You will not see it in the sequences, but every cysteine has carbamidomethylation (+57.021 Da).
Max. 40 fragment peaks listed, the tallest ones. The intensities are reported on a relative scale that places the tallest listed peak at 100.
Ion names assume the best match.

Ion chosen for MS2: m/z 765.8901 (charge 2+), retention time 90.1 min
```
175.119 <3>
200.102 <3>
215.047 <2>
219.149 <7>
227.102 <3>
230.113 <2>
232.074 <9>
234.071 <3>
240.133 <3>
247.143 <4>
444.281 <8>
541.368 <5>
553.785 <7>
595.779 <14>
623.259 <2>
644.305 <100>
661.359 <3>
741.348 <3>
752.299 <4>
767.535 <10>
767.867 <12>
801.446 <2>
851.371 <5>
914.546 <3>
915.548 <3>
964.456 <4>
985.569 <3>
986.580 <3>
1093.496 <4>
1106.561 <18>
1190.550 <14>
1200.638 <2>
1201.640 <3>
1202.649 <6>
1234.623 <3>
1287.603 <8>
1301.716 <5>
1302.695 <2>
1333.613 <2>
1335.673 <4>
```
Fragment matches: y4 444.281, y11 1200.638, b2 232.074
Match: ACVDTALENLPSLK, 0.60

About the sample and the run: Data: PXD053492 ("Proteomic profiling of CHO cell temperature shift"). The origin of the sample is Cricetulus griseus. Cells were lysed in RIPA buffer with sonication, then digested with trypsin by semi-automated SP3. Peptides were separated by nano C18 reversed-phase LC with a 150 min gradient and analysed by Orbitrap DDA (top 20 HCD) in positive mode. Conditions of this sample: strain: CHO-K1 (monoclonal antibody producing); material: cells; medium: SFM-II; treatment: temperature shift to 31 °C. Proteins were digested with trypsin. Acquired on Orbitrap Eclipse with HCD.